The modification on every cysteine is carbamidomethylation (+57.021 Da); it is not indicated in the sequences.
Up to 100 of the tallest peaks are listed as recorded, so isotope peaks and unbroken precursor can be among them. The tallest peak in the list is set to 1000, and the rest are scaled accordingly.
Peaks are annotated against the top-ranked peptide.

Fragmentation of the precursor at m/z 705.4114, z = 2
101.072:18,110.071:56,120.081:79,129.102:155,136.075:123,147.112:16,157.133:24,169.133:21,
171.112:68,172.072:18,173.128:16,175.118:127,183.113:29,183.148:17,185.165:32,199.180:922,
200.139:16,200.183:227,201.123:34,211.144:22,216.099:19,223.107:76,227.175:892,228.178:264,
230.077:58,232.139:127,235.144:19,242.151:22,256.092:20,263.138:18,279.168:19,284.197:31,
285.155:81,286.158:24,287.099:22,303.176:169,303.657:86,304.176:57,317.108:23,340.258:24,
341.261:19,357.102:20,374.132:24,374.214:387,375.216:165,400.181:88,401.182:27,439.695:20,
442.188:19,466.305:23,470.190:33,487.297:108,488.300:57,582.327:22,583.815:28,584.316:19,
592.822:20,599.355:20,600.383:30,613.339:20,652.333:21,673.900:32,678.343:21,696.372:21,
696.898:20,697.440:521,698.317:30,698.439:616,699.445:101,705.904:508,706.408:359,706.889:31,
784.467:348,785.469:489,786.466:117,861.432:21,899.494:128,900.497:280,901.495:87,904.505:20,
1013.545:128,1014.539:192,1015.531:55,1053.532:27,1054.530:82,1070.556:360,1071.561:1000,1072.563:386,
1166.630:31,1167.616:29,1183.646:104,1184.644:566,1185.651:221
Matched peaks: y1 (175.118) | y2 (232.139) | y3 (303.176) | y4 (374.214) | y5 (487.297) | y6 (600.383) | y7 (697.440) | y8 (784.467) | y9 (899.494) | y10 (1013.545) | y11 (1070.556) | y12 (1183.646) | b2 (227.175) | b3 (340.258) | y11-NH3 (1053.532) | y12-NH3 2+ (583.815) | a2 (199.180) | parent-NH3 2+ (696.898) | int(LG) (171.112) | int(GN) (172.072) | int(PL-CO) (183.148) | int(PL) (211.144) | int(ND) (230.077) | int(LLG) (284.197) | int(LGN) (285.155) | int(GND) (287.099) | int(NDS) (317.108) | int(GNDS) (374.132) | int(LGND) (400.181) | int(PLIAA) (466.305) | a2 isotope (200.183) | b2 isotope (228.178) | int(LGN) isotope (286.158) | y3 isotope (304.176) | y4 isotope (375.216) | int(LGND) isotope (401.182) | y5 isotope (488.300) | y12-NH3 2+ isotope (584.316)
Shortlist:
1) LLLGNDSPLIAAGR, probability 99%
Precursor error: +3.1 ppm; Share of listed intensity explained: 47%; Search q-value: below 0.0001; Order taken from the database: none

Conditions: The sample material stems from Burkholderia sp. H5.7(2011). Recorded for this sample: strain: SRS-46; genome: SAMN08567954; material: cells; treatment: uranyl nitrate; dose: 1000 µM uranium; time: 1 day; medium: 4 M medium with 0.04% yeast extract. For digestion, trypsin was used. Analysis was carried out on Q Exactive.